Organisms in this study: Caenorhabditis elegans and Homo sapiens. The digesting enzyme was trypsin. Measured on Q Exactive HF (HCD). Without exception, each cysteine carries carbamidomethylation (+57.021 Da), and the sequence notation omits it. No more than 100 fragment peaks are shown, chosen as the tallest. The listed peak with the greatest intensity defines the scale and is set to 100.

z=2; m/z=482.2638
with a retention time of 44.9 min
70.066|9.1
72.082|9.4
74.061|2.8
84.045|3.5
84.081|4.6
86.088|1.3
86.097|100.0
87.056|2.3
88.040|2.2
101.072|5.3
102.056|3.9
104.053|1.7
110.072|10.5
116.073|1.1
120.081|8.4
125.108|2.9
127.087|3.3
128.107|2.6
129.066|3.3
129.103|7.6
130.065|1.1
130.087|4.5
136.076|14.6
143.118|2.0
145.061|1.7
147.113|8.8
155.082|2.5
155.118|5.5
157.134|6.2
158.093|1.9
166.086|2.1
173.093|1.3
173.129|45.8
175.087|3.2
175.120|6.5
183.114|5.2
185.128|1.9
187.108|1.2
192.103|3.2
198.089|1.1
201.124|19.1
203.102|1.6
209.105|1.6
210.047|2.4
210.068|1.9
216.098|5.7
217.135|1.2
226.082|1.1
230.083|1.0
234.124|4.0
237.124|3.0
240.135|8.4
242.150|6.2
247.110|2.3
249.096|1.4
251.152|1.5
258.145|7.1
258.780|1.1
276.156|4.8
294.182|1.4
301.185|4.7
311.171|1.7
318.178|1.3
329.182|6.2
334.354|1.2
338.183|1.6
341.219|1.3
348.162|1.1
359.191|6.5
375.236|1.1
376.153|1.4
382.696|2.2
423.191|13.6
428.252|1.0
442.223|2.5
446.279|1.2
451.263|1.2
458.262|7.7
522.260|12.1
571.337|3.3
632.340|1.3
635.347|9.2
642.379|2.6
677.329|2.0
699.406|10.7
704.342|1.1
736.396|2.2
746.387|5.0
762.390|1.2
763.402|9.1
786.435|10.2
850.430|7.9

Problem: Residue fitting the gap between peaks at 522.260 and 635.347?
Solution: The spacing of 113.087 matches leucine or isoleucine (L/I), whose residue mass is 113.084.

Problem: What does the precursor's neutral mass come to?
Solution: First m/z − 1.00728, then × 2: 962.513 Da.

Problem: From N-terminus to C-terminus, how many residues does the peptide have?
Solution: It has 9 residues.

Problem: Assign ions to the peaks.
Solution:
y1 147.113
y2 276.156
y3 423.191
y4 522.260
y5 635.347
y5(2+) 318.178
y7 763.402
y8 850.430
b2 201.124
b3 258.145
b4 329.182
y1-18 129.103
y1-17 130.087
y3-64 359.191
y4-64 458.262
y6-64 642.379
y7-64 699.406
y8-64 786.435
b2-18 183.114
b3-18 240.135
b4-18 311.171
a2 173.129
a4 301.185
int GA-28 101.072
int GA 129.066
int SG 145.061
int AI-28 157.134
int AI 185.128
int SGA-18 198.089
int SGA 216.098
int GAI 242.150
int VM[+15.9949] 247.110
int GAIV 341.219
int VM[+15.9949]E 376.153
Imm-V 72.082
Imm-E-18 84.045
Imm-K-17 84.081
Imm-L/I 86.097
Imm-E 102.056
Imm-M 104.053

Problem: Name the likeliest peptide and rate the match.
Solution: LSGAIVM[+15.9949]EK, 99%

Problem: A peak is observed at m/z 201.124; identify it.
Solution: Assignment for m/z 201.124: b2, i.e. the first 2 residues (LS), charge 1+.

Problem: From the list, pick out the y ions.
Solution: y1, y2, y3, y4, y5, y7 and y8.

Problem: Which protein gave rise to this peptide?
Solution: vesicle-fusing ATPase (vps-4, Q9BL83, Caenorhabditis elegans), residues 104 to 112.

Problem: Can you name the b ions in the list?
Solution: b2, b3 and b4.